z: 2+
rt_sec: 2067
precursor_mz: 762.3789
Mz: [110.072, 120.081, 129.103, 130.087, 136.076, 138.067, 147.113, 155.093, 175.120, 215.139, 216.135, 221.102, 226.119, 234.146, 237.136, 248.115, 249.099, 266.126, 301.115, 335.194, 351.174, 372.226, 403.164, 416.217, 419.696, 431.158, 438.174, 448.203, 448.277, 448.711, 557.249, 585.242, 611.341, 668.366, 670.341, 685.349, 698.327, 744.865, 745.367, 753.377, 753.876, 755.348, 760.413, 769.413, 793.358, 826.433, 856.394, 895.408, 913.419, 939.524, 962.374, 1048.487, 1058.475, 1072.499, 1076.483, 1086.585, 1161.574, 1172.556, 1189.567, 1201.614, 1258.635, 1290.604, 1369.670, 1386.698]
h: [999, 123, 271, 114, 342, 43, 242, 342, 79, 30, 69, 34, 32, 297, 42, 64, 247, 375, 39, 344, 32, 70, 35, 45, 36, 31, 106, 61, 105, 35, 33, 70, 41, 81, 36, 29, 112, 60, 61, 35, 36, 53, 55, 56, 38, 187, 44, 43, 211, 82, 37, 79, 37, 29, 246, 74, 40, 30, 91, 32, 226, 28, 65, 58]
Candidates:
1. HQGDFLGTGYITSK [confident, 99%]
Formula: C68H102N18O22
Theoretical neutral mass: 1522.7416 Da
Mass error: +1.1 ppm
Intensity explained: 82%
Backbone bonds with an ion: 13 of 13
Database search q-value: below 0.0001
Precursor neutral mass: 1522.743 Da
Residues whose order the peaks leave open: none
Explained peaks: 110.072 [imm. H], 266.126 [b2], 335.194 [y3], 136.076 [imm. Y], 234.146 [y2], 129.103 [y1-H2O], 249.099 [b2-NH3], 1076.483 [b10], 147.113 [y1], 1258.635 [y12], 913.419 [b9], 826.433 [y8], 120.081 [imm. F], 130.087 [y1-NH3], 698.327 [b6], 438.174 [b4], 448.277 [y4], 1189.567 [b11], 939.524 [y9], 668.366 [y6], 1048.487 [a10], 1086.585 [y10], 585.242 [b5], 216.135 [y2-H2O], 1369.670 [y13-NH3], 248.115 [b2-H2O], 1386.698 [y13], 769.413 [y7], 755.348 [b7], 856.394 [b8], 895.408 [b9-H2O], 611.341 [y5], 1161.574 [a11], 301.115 [internal QGD], 1058.475 [b10-H2O], 419.696 [b8-H2O²⁺], 753.876 [prec-H2O²⁺+i], 753.377 [prec-H2O²⁺], 557.249 [a5], 1201.614 [y11], 215.139 [internal IT], 1290.604 [b12]

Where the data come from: Cleavage enzyme: trypsin. Spectra were acquired by HCD fragmentation.